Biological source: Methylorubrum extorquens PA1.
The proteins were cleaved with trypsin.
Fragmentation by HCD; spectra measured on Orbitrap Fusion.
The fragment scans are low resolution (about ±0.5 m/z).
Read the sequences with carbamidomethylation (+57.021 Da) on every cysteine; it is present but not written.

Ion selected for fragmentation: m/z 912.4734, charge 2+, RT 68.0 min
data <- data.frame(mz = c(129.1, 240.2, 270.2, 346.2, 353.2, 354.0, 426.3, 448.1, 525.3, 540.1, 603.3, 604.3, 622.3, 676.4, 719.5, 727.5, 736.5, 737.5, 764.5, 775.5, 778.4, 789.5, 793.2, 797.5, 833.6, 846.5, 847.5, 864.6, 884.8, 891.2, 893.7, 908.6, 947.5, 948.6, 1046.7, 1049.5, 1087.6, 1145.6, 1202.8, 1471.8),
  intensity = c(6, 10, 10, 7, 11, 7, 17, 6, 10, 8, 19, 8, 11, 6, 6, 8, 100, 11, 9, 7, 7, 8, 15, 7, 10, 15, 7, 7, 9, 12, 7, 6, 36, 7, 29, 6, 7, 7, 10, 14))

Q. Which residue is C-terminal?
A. Arginine, symbol R.

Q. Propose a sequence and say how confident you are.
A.
1. [Gln->pyro-Glu]-QKIPGDGVVTGWGTVNGR (confidence 99%)

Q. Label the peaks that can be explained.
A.
- 240.2: b2
- 346.2: y3
- 353.2: b3
- 603.3: y6
- 622.3: b6
- 727.5: y15-H2O^2+
- 736.5: y15^2+
- 778.4: b8
- 789.5: y7
- 793.2: y16^2+
- 846.5: y8
- 847.5: y8 isotope
- 947.5: y9
- 948.6: y9 isotope
- 1046.7: y10
- 1145.6: y11
- 1202.8: y12
- 1471.8: y15

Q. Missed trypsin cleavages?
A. The missed-cleavage count is 1, with no cut after K2.

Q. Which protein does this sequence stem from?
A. Propionyl-CoA carboxylase beta chain (pccB, A0A2N9AH25), residues 67 to 84 (other genes whose proteins hold it: 1).